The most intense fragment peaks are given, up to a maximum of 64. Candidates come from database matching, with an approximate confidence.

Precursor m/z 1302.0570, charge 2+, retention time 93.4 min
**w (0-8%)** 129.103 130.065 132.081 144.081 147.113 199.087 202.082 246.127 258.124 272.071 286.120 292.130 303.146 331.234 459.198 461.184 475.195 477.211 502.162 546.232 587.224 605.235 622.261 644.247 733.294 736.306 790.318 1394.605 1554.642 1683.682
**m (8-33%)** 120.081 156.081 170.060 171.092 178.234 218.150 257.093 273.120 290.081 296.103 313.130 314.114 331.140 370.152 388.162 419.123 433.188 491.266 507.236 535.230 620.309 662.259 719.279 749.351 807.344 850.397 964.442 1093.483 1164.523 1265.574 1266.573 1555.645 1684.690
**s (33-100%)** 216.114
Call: [Carbamidomethyl]-WSGFSGGAIEC[Carbamidomethyl]ETAENTEEC[Carbamidomethyl]IAK [0.70]
Observed mass: 2602.099 Da
Assignments:
120.08	F immonium
129.10	y1-H2O
147.11	y1
202.08	internal SGG
216.11	a1
218.15	y2
272.07	internal EC[Carbamidomethyl]-H2O
273.12	internal SGGA
290.08	internal EC[Carbamidomethyl]
292.13	internal SGF
303.15	a2
313.13	b2-H2O
331.14	b2
331.23	y3
370.15	b3-H2O
388.16	b3
419.12	internal EC[Carbamidomethyl]E
491.27	y4
507.24	a4
535.23	b4
620.31	y5
622.26	b5
736.31	b7
749.35	y6
807.34	b8
850.40	y7
964.44	y8
1093.48	y9
1164.52	y10
1265.57	y11
1266.57	y11 isotope
1394.61	y12
1554.64	y13
1555.65	y13 isotope
1683.68	y14
1684.69	y14 isotope

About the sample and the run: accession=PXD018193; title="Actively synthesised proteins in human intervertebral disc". Taxonomy: Homo sapiens. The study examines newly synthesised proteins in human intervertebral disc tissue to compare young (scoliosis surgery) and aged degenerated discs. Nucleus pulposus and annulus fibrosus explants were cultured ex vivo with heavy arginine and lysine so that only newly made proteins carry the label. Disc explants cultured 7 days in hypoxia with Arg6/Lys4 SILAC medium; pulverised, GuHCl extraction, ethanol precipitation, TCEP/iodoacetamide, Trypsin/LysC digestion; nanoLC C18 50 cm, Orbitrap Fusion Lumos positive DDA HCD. Protein cleavage by trypsin. Recorded with HCD fragmentation (instrument: Orbitrap Fusion Lumos).